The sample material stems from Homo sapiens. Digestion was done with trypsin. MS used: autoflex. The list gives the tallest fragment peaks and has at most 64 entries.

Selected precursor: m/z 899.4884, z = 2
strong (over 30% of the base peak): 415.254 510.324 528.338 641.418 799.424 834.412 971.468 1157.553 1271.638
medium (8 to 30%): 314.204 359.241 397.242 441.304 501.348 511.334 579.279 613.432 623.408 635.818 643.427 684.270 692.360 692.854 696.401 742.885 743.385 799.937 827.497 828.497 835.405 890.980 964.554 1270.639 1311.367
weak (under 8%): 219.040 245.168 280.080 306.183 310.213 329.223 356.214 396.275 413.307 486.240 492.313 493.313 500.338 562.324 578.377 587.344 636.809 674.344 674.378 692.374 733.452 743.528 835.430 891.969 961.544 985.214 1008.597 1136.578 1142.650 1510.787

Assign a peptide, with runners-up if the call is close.
SLLTLLWHC(cam)SLDALR
Reliability: near certain

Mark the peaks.
971.468 -> y8, 834.412 -> y7, 1157.553 -> y9, 799.424 -> y13(2+), 510.324 -> b5-18, 415.254 -> b4, 528.338 -> b5, 641.418 -> b6, 1271.638 -> y10 iso1, 743.385 -> y12(2+) iso1, 742.885 -> y12(2+), 397.242 -> b4-18, 1270.639 -> y10, 827.497 -> b7, 692.360 -> y11(2+), 359.241 -> y3, 890.980 -> prec-17(2+), 579.279 -> y9(2+), 635.818 -> y10(2+), 623.408 -> b6-18, 964.554 -> b8, 441.304 -> int. LLTL, 314.204 -> b3, 674.378 -> y6, 486.240 -> y8(2+), 500.338 -> a5, 1510.787 -> b13, 587.344 -> y5

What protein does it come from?
DNA-dependent protein kinase catalytic subunit (PRKDC, P78527), residues 1823 to 1837.

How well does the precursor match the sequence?
The computed m/z is 899.4876; the error is therefore +0.8 ppm.